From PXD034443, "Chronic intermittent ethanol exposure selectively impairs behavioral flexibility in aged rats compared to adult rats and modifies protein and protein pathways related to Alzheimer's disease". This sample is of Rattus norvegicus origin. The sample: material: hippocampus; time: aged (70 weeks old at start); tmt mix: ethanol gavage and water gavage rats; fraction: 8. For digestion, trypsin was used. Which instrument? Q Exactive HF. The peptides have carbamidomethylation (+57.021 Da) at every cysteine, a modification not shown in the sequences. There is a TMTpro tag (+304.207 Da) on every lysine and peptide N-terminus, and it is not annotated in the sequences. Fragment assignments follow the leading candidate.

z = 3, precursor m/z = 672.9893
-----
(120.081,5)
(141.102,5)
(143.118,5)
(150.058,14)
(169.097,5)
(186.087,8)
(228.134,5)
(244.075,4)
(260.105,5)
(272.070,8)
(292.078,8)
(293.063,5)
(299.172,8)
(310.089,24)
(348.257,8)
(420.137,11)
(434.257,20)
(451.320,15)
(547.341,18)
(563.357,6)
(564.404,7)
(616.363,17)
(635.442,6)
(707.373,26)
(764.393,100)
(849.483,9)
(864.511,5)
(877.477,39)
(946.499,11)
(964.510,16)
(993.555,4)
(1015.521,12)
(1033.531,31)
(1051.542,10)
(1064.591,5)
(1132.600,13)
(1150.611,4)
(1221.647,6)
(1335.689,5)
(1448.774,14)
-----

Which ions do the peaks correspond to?
150.058	y1
310.089	y2
434.257	b1
547.341	b2
707.373	b3
764.393	b4
877.477	b5
964.510	b6
1051.542	b7
1150.611	b8
1221.647	b9
1335.689	b10
1448.774	b11
292.078	y2-H2O
420.137	y3-H2O
946.499	b6-H2O
1033.531	b7-H2O
1132.600	b8-H2O
849.483	a5
186.087	int AN
228.134	int NL
260.105	int MQ
299.172	int ANL

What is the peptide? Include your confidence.
ELCGLSSVANLMQCM
Confidence: 99%

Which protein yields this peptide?
Phosphoinositide phospholipase C (Plcl2, F1M324), residues 947 to 961.

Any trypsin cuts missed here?
None.

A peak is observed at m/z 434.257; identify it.
Ion: b1. m/z: 434.257. Corresponds to the first residue (E), charge 1+.